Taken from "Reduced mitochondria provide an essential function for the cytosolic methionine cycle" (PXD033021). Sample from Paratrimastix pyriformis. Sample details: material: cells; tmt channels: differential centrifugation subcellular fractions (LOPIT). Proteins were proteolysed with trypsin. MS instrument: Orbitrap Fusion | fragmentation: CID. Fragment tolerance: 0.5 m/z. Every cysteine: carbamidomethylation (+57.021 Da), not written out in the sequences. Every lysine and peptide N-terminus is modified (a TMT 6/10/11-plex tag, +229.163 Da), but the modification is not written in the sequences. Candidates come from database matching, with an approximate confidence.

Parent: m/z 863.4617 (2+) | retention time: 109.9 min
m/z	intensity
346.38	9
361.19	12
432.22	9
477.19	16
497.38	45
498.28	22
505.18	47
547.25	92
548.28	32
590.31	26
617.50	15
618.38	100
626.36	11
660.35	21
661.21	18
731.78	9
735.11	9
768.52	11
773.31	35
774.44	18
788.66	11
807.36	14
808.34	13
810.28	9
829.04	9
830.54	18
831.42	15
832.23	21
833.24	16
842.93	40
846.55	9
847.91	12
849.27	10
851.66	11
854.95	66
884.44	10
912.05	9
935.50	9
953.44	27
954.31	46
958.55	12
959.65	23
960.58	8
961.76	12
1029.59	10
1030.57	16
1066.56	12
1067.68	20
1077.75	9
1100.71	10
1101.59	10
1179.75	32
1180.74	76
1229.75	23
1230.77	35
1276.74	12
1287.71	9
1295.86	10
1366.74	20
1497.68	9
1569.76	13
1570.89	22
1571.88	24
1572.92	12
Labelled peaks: 497.38 -> y(5), 626.36 -> y(6), 768.52 -> y(8), 953.44 -> y(10), 477.19 -> y(10)^2, 1066.56 -> y(11), 1179.75 -> y(12), 590.31 -> y(12)^2, 361.19 -> b(1), 432.22 -> b(2), 547.25 -> b(3), 660.35 -> b(4), 773.31 -> b(5), 830.54 -> b(6), 958.55 -> b(7), 1029.59 -> b(8), 1100.71 -> b(9), 1229.75 -> b(10), 935.50 -> y(10)-18, 1276.74 -> y(13)-18, 1366.74 -> b(12)-17, 854.95 -> precursor-18^2, 548.28 -> b(3) isotope, 774.44 -> b(5) isotope
Possible identities:
1. MADLLGQAAEGPAPR, probability 99%
Modified residues: only the fixed ones; Elemental formula: C71[13C]4H125N20[15N]O23S; Error: +0.3 ppm; Share of listed intensity explained: 42%; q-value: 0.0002; Protein's organism: Paratrimastix pyriformis; Residues whose order the peaks leave open: G11-R15